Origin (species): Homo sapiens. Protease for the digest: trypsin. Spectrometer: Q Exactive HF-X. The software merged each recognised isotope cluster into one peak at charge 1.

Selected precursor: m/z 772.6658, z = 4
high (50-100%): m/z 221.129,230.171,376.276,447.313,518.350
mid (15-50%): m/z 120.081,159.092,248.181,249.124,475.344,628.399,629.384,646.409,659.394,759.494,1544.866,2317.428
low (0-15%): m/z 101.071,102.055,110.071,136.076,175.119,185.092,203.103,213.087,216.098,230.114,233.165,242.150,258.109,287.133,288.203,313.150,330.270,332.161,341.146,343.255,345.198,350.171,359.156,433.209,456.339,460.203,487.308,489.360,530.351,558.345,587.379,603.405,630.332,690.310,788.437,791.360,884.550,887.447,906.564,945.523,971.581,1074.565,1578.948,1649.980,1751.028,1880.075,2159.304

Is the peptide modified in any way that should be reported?
The answer is yes: a TMT 6/10/11-plex tag on K15 and a TMT 6/10/11-plex tag on K23.

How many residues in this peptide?
23 residues.

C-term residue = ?
Lysine, written K.

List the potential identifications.
- TFTTQETITNAETAK(tmt)EWFLQAAK(tmt) (confident)

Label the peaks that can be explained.
m/z 101.071: imm Q
m/z 102.055: imm E
m/z 120.081: imm F
m/z 159.092: imm W
m/z 185.092: int TT-H2O
m/z 203.103: int TT
m/z 216.098: int TN
m/z 221.129: a2
m/z 230.114: int TQ
m/z 230.171: cleaved tag
m/z 242.150: int LQ
m/z 249.124: b2
m/z 258.109: int QE
m/z 287.133: int TNA
m/z 332.161: b3-H2O
m/z 341.146: int TQE-H2O
m/z 350.171: b3
m/z 359.156: int TQE
m/z 376.276: y1
m/z 433.209: b4-H2O
m/z 447.313: y2
m/z 460.203: int TTQE
m/z 487.308: int K(tmt)E
m/z 518.350: y3
m/z 530.351: int TAK(tmt)
m/z 558.345: int AK(tmt)E
m/z 628.399: y4-H2O
m/z 629.384: y4-NH3
m/z 646.409: y4
m/z 659.394: int ETAK(tmt)
m/z 690.310: b6-H2O
m/z 759.494: y5
m/z 791.360: b7-H2O
m/z 906.564: y6
m/z 1578.948: y9
m/z 1649.980: y10
m/z 1751.028: y11
m/z 1880.075: y12

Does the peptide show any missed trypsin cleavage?
The peptide has 1, after K15.

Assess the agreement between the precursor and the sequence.
The theoretical value, m/z 772.6655, yields a relative error of +0.4 ppm.